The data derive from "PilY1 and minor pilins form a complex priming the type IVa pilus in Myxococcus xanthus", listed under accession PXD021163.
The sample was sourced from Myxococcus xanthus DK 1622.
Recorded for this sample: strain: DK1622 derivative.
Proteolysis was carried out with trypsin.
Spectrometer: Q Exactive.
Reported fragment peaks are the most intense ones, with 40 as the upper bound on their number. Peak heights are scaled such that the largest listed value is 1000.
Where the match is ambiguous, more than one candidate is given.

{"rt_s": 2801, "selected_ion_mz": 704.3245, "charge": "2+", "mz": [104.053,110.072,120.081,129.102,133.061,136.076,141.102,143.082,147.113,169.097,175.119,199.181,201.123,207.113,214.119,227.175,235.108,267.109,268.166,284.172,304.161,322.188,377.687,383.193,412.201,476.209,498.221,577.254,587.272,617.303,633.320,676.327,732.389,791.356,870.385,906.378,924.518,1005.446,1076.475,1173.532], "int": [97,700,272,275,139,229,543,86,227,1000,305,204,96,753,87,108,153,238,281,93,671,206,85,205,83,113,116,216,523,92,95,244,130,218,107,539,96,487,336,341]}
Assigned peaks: 120.08 imm(F), 141.10 internal PA-CO, 169.10 internal PA, 175.12 y1, 201.12 internal VT, 207.11 a2, 235.11 b2, 268.17 internal PAV, 304.16 y2, 383.19 internal PAVN[Deamidated], 476.21 y4, 498.22 internal PAVN[Deamidated]D, 577.25 y5, 587.27 y11^2, 676.33 y6, 791.36 y7, 906.38 y8, 1005.45 y9, 1076.48 y10, 1173.53 y11
Leading candidate: SFPAVN[Deamidated]DVTGDER, probability 99%
Precursor error: +2.2 ppm
Share of listed intensity explained: 69%
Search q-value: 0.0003
From protein: TIGR04563 family protein (MXAN_4361, Q1D489)
Position in protein: 100-112
Order not fixed by the main ion series: S1-F2, G10-D11